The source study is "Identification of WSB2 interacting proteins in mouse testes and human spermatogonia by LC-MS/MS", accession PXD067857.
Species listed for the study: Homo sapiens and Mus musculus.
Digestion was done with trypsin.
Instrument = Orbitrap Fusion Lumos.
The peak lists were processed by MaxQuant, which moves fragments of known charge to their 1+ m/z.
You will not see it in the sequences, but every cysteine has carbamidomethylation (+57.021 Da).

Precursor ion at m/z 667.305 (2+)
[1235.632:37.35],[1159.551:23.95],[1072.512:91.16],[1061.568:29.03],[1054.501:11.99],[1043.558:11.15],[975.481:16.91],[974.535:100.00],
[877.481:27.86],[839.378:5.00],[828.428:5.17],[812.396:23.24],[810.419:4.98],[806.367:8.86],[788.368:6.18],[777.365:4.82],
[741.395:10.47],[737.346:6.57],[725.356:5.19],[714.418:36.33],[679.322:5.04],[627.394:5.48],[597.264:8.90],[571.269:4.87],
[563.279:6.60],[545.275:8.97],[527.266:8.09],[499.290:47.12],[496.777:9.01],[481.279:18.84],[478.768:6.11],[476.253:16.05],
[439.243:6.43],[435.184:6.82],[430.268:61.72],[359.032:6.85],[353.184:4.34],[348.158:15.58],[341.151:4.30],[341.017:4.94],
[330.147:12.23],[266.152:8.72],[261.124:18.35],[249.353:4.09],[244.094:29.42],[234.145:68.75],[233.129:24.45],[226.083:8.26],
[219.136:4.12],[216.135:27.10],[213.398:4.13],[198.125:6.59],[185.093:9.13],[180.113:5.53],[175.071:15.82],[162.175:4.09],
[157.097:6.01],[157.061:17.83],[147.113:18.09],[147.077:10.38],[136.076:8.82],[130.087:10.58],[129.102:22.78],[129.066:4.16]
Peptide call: SSSPYSKS[Phospho]PVSK
Assignment confidence: 99%
Modified residues: phosphorylation on S8
Molecular formula: C54H89N14O23P
Theoretical neutral mass: 1332.5963 Da
Bonds covered: 8 of 11
Order not fixed by the main ion series: P4-Y5, P9-V10
Assignments:
- 974.535: y9-H3PO4
- 1072.512: y9
- 234.145: y2
- 430.268: y4
- 499.290: y5-H3PO4
- 714.418: y7-H3PO4
- 244.094: b3-H2O
- 1061.568: y10-H3PO4
- 877.481: y8-H3PO4
- 216.135: y2-H2O
- 233.129: int PY-CO
- 1159.551: y10
- 812.396: y7
- 129.102: y1-H2O
- 261.124: int PY
- 147.113: y1
- 157.061: b2-H2O
- 476.253: int PYSK
- 175.071: b2
- 348.158: int SPY
- 330.147: int SPY-H2O
- 1054.501: y9-H2O
- 130.087: y1-NH3
- 147.077: a2
- 185.093: int SP
- 597.264: y5
- 806.367: b8-H3PO4
- 136.076: immonium Y
- 737.346: b7
- 439.243: y8-H3PO4++
- 157.097: int SP-CO
- 627.394: y6-H3PO4
- 725.356: y6
- 571.269: y10-H2O++
- 341.151: b4-H2O